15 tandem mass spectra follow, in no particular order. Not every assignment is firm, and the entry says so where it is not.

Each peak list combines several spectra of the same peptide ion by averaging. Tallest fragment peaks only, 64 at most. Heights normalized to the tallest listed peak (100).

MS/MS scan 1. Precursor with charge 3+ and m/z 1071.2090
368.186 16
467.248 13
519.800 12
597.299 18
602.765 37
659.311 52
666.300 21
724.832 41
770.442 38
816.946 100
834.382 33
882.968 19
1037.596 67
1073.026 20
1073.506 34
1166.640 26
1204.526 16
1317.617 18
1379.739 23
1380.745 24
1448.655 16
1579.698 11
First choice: SPPPSEAPAPSDAIMMPGVGGVEPAVTLGQVPR
Assignment confidence: very likely, 90%
Peaks accounted for:
- 816.95: y17++
- 1037.60: y10
- 770.44: y7
- 834.38: b9
- 1166.64: y11
- 1380.75: y14 M+1
- 1379.74: y14
- 666.30: b7
- 1317.62: b14
- 1204.53: b13
- 368.19: PGVGG internal
- 1448.66: b15
- 467.25: PGVGGV internal
- 1579.70: b16

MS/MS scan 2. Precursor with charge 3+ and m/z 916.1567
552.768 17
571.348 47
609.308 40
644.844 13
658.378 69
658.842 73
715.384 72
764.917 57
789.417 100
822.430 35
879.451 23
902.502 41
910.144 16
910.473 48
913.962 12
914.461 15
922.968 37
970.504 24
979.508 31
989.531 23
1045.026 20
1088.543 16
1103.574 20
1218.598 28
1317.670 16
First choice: TISEIAHSHGALVLVDNSIMSPVLSR
Assignment confidence: very likely, 90%
Peaks accounted for:
- 789.42: y7
- 658.84: b13++
- 715.38: b14++
- 658.38: y6
- 764.92: b15++
- 910.47: precursor-NH3+++
- 571.35: y5
- 902.50: y8
- 609.31: b12++
- 922.97: b18++
- 822.43: b16++
- 979.51: b19++
- 1218.60: y11
- 970.50: b19-H2O++
- 879.45: b17++
- 989.53: y9
- 1103.57: y10
- 1045.03: b20++
- 552.77: b11++
- 910.14: precursor-H2O+++
- 1317.67: y12
- 1088.54: b21++
- 914.46: b18-NH3++
- 913.96: b18-H2O++

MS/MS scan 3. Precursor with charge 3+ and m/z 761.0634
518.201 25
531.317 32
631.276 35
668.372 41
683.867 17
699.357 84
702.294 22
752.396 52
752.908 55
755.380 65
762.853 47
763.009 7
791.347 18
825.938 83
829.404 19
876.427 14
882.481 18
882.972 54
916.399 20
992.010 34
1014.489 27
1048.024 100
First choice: SVDSELFHVVVLQC[Carbamidomethyl]HGVTVR
Assignment confidence: very likely, 90%
Peaks accounted for:
- 1048.02: y18++
- 825.94: y14++
- 755.38: precursor-NH3+++
- 752.91: y13++ M+1
- 752.40: y13++
- 668.37: y6
- 631.28: b6
- 531.32: y5
- 1014.49: b9
- 518.20: b5
- 882.48: y15++
- 683.87: y12++

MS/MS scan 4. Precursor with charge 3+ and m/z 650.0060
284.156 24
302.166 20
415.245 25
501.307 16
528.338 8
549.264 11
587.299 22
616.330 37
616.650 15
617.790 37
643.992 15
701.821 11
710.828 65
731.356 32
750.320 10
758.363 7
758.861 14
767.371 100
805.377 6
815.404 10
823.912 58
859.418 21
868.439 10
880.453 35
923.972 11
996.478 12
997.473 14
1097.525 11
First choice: TSLILWHTHQN[Deamidated]DVGAVR
Assignment confidence: near certain, 99%
Peaks accounted for:
- 767.37: y13++
- 710.83: y12++
- 823.91: y14++
- 616.33: y6
- 617.79: y11++
- 880.45: y15++
- 731.36: y7
- 415.25: b4
- 284.16: b3-H2O
- 587.30: y15+++
- 859.42: y8
- 302.17: b3
- 501.31: y5
- 643.99: precursor-H2O+++
- 997.47: y9 M+1
- 758.86: y13-NH3++
- 996.48: y9
- 923.97: y16++
- 549.26: y10++
- 701.82: y12-H2O++
- 1097.53: y10
- 815.40: y14-NH3++
- 528.34: b5
- 758.36: y13-H2O++

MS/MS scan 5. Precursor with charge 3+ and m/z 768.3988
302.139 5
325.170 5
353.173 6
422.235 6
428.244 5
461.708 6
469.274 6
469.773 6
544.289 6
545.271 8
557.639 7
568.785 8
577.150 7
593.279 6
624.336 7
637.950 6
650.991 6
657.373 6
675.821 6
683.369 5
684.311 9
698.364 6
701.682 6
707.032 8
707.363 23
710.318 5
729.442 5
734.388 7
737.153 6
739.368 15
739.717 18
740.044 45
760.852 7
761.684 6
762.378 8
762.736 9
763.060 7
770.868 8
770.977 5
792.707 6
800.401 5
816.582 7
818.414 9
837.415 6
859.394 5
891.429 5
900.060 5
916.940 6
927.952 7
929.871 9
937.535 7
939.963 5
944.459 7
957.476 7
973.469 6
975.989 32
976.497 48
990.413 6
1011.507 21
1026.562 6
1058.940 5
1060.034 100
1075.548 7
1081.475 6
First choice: SPPAPAFDHPVYSPALLN[Deamidated]GVPR
Assignment confidence: toss-up, 60%
Peaks accounted for:
- 1060.03: y20++
- 976.50: y18++ M+1
- 975.99: y18++
- 1011.51: y19++
- 739.37: y21+++
- 818.41: y15++
- 707.03: y20+++
- 762.38: precursor-H2O+++
- 937.54: y9
- 469.77: y9++ M+1
- 353.17: b4
- 469.27: y9++
- 683.37: y13-H2O++

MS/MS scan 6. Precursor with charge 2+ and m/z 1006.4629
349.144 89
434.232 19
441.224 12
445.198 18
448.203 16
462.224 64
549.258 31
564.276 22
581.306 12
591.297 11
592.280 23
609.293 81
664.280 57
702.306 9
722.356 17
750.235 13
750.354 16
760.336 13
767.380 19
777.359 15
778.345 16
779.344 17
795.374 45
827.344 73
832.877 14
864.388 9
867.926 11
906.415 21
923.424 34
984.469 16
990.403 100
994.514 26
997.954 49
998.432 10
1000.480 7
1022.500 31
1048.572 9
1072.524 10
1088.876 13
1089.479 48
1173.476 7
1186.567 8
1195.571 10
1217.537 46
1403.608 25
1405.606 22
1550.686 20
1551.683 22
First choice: SNFIFWQVYYDTSEGR
Assignment confidence: near certain, 99%
Peaks accounted for:
- 990.40: y8
- 349.14: b3
- 609.29: b5
- 827.34: y7
- 462.22: b4
- 664.28: y6
- 997.95: precursor-NH3++
- 1089.48: y9
- 1217.54: y10
- 795.37: b6
- 923.42: b7
- 1022.50: b8
- 549.26: y5
- 994.51: a8
- 1403.61: y11
- 592.28: b5-NH3
- 1551.68: y12 M+1
- 906.42: b7-NH3
- 1550.69: y12
- 434.23: a4
- 767.38: a6
- 445.20: b4-NH3
- 448.20: y4
- 778.35: b6-NH3
- 777.36: b6-H2O
- 581.31: a5
- 591.30: b5-H2O
- 702.31: y11++

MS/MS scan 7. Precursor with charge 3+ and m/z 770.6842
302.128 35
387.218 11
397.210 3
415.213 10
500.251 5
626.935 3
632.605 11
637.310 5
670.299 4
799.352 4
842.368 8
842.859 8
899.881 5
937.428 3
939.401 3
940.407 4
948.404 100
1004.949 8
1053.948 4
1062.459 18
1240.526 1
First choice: SVDIPDSNIETSDYHHSHTR
Assignment confidence: very likely, 90%
Peaks accounted for:
- 948.40: y16++
- 302.13: b3
- 1062.46: y18++
- 387.22: a4
- 415.21: b4
- 842.37: y14++
- 842.86: y14++ M+1
- 1004.95: y17++
- 899.88: y15++
- 637.31: y5
- 500.25: y4
- 1053.95: y18-NH3++
- 670.30: y17+++
- 940.41: b17-H2O++
- 939.40: y16-H2O++
- 937.43: y7
- 1240.53: y10

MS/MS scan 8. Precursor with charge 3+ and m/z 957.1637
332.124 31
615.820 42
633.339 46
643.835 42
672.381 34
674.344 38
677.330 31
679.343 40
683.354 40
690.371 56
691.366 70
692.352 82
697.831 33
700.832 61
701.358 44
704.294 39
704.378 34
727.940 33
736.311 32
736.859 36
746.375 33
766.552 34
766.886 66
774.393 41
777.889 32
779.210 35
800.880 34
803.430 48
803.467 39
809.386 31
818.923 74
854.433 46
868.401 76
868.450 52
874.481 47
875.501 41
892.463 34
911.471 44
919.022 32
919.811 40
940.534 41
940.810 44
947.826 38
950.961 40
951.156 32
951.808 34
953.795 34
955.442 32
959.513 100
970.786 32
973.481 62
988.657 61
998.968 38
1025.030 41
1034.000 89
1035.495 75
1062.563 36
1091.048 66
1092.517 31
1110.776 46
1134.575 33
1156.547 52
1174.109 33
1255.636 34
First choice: RGIELIASENFTSFAVMEALGSALTNK
Assignment confidence: very likely, 90%
Peaks accounted for:
- 1034.00: b19++
- 818.92: b15++
- 700.83: b13-H2O++
- 690.37: y7
- 868.45: b16++
- 874.48: y9
- 633.34: y6
- 701.36: b13-NH3++
- 643.84: y13-H2O++
- 615.82: b11++
- 1025.03: b19-H2O++
- 774.39: b14-H2O++
- 950.96: y18++
- 803.47: y8
- 672.38: y7-H2O
- 1134.58: y11
- 951.16: precursor-H2O+++
- 332.12: MEA internal

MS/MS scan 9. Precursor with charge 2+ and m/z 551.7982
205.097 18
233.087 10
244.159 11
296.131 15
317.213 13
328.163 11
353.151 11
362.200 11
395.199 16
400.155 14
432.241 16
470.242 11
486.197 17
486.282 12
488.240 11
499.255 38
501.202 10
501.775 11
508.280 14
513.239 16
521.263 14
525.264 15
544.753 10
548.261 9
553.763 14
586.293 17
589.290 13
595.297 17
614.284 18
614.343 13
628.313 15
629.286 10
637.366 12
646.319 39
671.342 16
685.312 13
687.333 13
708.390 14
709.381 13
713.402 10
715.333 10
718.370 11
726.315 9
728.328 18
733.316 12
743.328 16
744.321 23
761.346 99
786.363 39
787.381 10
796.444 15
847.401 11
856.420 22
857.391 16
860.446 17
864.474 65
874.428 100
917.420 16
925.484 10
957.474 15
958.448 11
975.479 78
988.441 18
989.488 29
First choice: THGVLYDIGK
Assignment confidence: near certain, 99%
Peaks accounted for:
- 864.47: y8
- 786.36: b7
- 595.30: y5
- 432.24: y4
- 671.34: b6
- 395.20: b4
- 296.13: b3
- 708.39: y6
- 508.28: b5
- 709.38: y6 M+1
- 317.21: y3

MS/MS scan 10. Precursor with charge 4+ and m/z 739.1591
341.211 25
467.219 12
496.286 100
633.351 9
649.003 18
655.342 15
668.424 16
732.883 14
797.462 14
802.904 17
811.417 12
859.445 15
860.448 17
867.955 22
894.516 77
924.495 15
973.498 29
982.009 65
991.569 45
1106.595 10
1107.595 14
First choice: QGQAVQKPIYNHVTGLLDPPELITPPK
Assignment confidence: very likely, 90%
Peaks accounted for:
- 496.29: y9++
- 894.52: y8
- 982.01: b18++
- 991.57: y9
- 973.50: b18-NH3++
- 341.21: y3
- 867.96: b16++
- 802.90: b15-NH3++
- 668.42: y6
- 859.45: b16-NH3++
- 924.50: b17++
- 797.46: y7
- 1107.60: y20++
- 811.42: b15++
- 467.22: b5-NH3
- 1106.60: y10

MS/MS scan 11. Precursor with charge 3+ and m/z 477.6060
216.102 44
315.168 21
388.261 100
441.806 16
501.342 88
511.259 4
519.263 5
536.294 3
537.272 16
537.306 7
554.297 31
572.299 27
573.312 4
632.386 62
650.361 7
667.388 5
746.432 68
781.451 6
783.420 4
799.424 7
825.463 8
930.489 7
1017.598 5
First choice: TNVVGTLNMLGLAK
Assignment confidence: near certain, 99%
Peaks accounted for:
- 388.26: y4
- 501.34: y5
- 746.43: y7
- 632.39: y6
- 216.10: b2
- 554.30: b6-H2O
- 572.30: b6
- 315.17: b3
- 930.49: b9
- 799.42: b8
- 781.45: b8-H2O
- 667.39: b7-H2O
- 1017.60: y10
- 573.31: b6 M+1

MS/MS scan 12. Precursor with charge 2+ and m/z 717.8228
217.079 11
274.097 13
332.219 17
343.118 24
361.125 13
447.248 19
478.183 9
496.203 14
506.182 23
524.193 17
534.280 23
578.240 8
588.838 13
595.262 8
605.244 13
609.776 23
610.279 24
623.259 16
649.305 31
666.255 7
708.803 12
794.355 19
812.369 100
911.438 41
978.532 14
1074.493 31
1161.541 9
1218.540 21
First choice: SEGSYVYDSN[Deamidated]GKK
Assignment confidence: near certain, 99%
Peaks accounted for:
- 812.37: y7
- 911.44: y8
- 649.31: y6
- 1074.49: y9
- 343.12: b4-H2O
- 610.28: y11++ M+1
- 534.28: y5
- 506.18: b5-H2O
- 609.78: y11++
- 1218.54: y11
- 794.36: y7-H2O
- 447.25: y4
- 332.22: y3
- 524.19: b5
- 623.26: b6
- 496.20: a5
- 274.10: b3
- 605.24: b6-H2O
- 361.13: b4
- 708.80: precursor-H2O++
- 217.08: b2
- 1161.54: y10
- 595.26: a6

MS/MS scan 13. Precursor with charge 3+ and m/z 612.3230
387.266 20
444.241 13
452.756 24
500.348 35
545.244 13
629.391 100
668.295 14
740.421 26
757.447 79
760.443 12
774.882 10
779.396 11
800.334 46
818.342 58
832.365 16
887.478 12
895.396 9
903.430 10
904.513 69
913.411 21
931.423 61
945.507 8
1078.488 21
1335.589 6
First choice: SDKVDDGTLFQEIVLR
Assignment confidence: very likely, 90%
Peaks accounted for:
- 629.39: y5
- 757.45: y6
- 904.51: y7
- 931.42: b9
- 818.34: b8
- 800.33: b8-H2O
- 500.35: y4
- 740.42: y6-NH3
- 452.76: y7++
- 913.41: b9-H2O
- 1078.49: b10
- 387.27: y3
- 668.30: b12++
- 545.24: b5
- 444.24: y7-NH3++
- 887.48: y7-NH3
- 903.43: a9
- 1335.59: b12

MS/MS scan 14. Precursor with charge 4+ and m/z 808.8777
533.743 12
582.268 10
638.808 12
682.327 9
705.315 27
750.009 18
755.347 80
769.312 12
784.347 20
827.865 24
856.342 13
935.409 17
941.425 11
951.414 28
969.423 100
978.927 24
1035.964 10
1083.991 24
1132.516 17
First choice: SSSAGGGHGASIPPLSSQSSAPQYSYGGHQGTSK
Assignment confidence: very likely, 90%
Peaks accounted for:
- 969.42: b12
- 755.35: y22+++
- 951.41: b12-H2O
- 705.32: y13++
- 978.93: y19++
- 827.87: y16++
- 1083.99: y21++
- 784.35: y15++
- 935.41: y18++
- 1132.52: y22++
- 856.34: b11
- 638.81: b15++
- 769.31: b10
- 533.74: b13++
- 941.43: a12
- 582.27: b14++
- 682.33: b16++

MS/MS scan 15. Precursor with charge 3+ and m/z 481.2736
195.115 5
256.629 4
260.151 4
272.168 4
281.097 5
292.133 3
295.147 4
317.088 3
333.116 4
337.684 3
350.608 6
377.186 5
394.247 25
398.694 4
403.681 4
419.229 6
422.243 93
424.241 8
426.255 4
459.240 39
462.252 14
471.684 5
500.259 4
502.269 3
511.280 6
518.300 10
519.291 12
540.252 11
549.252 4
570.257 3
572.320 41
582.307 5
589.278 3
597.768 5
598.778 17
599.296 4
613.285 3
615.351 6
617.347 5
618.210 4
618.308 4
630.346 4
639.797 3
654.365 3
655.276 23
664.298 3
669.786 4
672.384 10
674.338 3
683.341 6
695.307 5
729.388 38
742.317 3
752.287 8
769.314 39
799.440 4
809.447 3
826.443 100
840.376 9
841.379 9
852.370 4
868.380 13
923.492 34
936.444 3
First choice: RPPAPPPGGPVFPR
Assignment confidence: near certain, 99%
Peaks accounted for:
- 826.44: y8
- 422.24: b4
- 729.39: y7
- 923.49: y9
- 394.25: a4
- 462.25: y9++
- 519.29: b5
- 518.30: y4
- 419.23: y3
- 615.35: y5
- 272.17: y2
- 260.15: b5++
- 502.27: b5-NH3

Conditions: In terms of species, the sample is from Zea mays. The experiment used CID for fragmentation.